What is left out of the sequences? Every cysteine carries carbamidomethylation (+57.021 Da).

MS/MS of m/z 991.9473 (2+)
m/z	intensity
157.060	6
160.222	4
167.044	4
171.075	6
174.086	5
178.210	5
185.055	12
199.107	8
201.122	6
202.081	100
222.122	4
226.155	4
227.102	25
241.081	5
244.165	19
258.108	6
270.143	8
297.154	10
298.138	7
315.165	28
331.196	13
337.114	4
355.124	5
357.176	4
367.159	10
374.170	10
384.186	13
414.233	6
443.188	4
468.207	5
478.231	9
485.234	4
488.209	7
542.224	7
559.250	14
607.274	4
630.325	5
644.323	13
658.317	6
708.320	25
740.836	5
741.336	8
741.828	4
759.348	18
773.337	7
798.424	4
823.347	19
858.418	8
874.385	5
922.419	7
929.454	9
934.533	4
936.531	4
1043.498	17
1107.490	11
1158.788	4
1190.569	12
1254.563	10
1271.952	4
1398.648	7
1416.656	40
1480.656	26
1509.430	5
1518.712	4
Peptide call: SNLSTPEFNAVDTEM[Oxidation]SPK (prob. 0.99)
Molecular formula: C83H131N21O33S | Intensity explained: 79% | Protein match: Peptidyl-dipeptidase Dcp (Fjoh_1608, A5FJI3) | Protein positions: 86-103 | Taxon: Flavobacterium johnsoniae | Measured neutral mass: 1981.880 Da | Order taken from the database: S1-N2, S4-T5, P6-E7, N9-A10, P17-K18
Peak labels: 174.09 [a2] | 185.06 [b2-NH3] | 199.11 [internal-TP] | 201.12 [internal-LS] | 202.08 [b2] | 226.16 [y2-H2O] | 227.10 [internal-PE] | 244.17 [y2] | 297.15 [b3-H2O] | 298.14 [b3-NH3] | 315.17 [b3] | 331.20 [y3] | 374.17 [internal-PEF] | 384.19 [b4-H2O] | 414.23 [y4-CH4SO] | 478.23 [y4] | 485.23 [b5-H2O] | 488.21 [internal-PEFN] | 559.25 [internal-PEFNA] | 607.27 [y5] | 644.32 [y6-CH4SO] | 658.32 [internal-PEFNAV] | 708.32 [y6] | 740.84 [y13^2+] | 741.34 [y13^2+ 13C] | 759.35 [y7-CH4SO] | 823.35 [y7] | 858.42 [y8-CH4SO] | 922.42 [y8] | 929.45 [y9-CH4SO] | 1043.50 [y10-CH4SO] | 1107.49 [y10] | 1190.57 [y11-CH4SO] | 1254.56 [y11] | 1416.66 [y13-CH4SO] | 1480.66 [y13]

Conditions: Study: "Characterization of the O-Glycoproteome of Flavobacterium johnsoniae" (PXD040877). Sampled organism(s): Flavobacterium johnsoniae UW101. Recorded for this sample: strain: UW101; material: soluble fraction; extract: SDS-PAGE gel bands, trypsin digest. Proteins were proteolysed with trypsin. Which instrument? Orbitrap Fusion Lumos.